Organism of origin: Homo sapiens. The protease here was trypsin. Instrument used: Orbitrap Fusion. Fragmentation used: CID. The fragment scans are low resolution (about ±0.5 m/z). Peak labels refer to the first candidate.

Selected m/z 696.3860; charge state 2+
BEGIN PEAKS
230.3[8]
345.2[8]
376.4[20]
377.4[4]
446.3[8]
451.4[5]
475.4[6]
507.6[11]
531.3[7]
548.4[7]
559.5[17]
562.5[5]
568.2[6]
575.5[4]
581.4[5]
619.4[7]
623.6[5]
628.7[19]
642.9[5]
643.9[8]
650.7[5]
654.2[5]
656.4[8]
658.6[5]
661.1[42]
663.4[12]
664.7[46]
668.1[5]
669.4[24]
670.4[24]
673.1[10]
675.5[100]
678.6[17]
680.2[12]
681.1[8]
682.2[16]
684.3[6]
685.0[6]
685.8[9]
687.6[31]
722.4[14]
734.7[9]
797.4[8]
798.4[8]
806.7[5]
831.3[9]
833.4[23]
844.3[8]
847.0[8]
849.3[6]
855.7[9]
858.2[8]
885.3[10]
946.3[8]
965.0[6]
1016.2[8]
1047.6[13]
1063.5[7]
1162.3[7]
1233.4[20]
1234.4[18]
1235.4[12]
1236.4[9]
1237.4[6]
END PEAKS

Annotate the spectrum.
345.2 (b1), 376.4 (y1), 377.4 (y1 M+1), 446.3 (b2), 531.3 (a3), 559.5 (b3), 687.6 (precursor-H2O^2+), 722.4 (b4), 833.4 (y4), 885.3 (b5), 946.3 (y5), 1047.6 (y6)

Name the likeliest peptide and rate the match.
[TMT6plex]-DTLYYMK[TMT6plex] [very high]

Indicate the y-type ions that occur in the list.
y1, y4, y5 and y6.

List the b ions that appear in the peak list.
b1, b2, b3, b4 and b5.

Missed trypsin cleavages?
Zero missed sites.